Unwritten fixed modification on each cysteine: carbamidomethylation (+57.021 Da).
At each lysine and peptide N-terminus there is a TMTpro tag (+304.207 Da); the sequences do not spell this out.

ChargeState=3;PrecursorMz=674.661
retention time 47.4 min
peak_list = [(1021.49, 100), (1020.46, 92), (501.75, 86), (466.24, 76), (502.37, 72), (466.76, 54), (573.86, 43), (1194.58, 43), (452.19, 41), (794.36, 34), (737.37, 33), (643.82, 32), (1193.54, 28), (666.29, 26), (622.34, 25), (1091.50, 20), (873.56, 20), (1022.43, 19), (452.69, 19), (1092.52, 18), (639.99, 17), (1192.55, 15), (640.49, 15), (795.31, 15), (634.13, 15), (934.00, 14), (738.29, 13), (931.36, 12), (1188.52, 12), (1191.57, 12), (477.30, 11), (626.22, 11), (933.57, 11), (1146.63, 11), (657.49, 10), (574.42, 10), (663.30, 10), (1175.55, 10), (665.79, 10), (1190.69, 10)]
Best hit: SMVDGHAPDENVQYR (90%)
Mods: only the fixed ones | Bonds covered: 6 of 14 | From protein: Beta-lactamase (KY5_4029c, A0A291QC29) | Species: Streptomyces formicae | Precursor neutral mass: 2020.961 Da
What each peak is: 466.24 y3 | 501.75 b7^2+ | 622.34 b3 | 663.30 b10-H2O^2+ | 737.37 b4 | 738.29 b4 M+1 | 794.36 b5 | 795.31 b5 M+1 | 931.36 b6 | 1020.46 y8 | 1091.50 y9

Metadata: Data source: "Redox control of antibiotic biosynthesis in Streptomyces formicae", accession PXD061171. Sample from Streptomyces formicae. Experimental condition: material: whole-cell biomass; medium: SFM agar; time: 5 days growth. Digestion enzyme: trypsin. Peptides were fragmented with CID and the spectra were recorded on Orbitrap Eclipse. Fragments were measured at unit resolution, so match them within 0.5 m/z.